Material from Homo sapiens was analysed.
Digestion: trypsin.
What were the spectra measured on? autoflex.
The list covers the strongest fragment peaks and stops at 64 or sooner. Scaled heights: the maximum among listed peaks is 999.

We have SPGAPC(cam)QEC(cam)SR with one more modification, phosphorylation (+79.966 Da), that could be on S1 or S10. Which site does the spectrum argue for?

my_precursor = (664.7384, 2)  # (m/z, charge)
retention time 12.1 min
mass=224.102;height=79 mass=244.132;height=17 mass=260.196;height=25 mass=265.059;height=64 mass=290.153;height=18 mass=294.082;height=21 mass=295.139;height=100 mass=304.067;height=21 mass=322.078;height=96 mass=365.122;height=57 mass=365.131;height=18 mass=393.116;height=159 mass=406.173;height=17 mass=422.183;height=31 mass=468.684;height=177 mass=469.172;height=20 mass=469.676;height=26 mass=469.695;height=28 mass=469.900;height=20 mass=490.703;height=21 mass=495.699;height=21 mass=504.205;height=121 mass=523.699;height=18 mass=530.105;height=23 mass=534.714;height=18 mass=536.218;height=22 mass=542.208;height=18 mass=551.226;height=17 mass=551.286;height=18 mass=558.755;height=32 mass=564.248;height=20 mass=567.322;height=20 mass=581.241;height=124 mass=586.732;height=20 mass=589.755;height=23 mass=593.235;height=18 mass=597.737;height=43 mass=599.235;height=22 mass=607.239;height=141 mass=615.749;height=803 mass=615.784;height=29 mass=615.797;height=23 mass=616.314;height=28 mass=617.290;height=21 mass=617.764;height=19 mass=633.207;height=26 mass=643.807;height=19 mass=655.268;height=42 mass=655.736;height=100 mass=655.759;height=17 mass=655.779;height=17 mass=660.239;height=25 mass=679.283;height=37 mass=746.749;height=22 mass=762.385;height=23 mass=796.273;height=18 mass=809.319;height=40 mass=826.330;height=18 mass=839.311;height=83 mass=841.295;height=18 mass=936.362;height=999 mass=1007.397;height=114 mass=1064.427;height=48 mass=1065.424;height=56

For b(4) at 393.116, y(7)^2+ at 468.684 and y(7) at 936.362, S1 gives a match and placement on S10 gives none. Result: site S1, S(ph)PGAPC(cam)QEC(cam)SR.

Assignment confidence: confident, 99%
Fragment ions: b(3)-H3PO4 = 224.102 | b(2) = 265.059 | a(3) = 294.082 | b(4)-H3PO4 = 295.139 | b(3)-H2O = 304.067 | b(3) = 322.078 | a(4) = 365.122 | b(4) = 393.116 | y(3) = 422.183 | y(7)^2+ = 468.684 | y(8)-NH3^2+ = 495.699 | y(8)^2+ = 504.205 | y(4) = 551.226 | y(10)^2+ = 581.241 | precursor-H3PO4^2+ = 615.749 | precursor-H2O^2+ = 655.736 | y(5) = 679.283 | b(8)-H3PO4 = 809.319 | y(6) = 839.311 | y(7) = 936.362 | y(8) = 1007.397 | y(9) = 1064.427 | y(9) 13C = 1065.424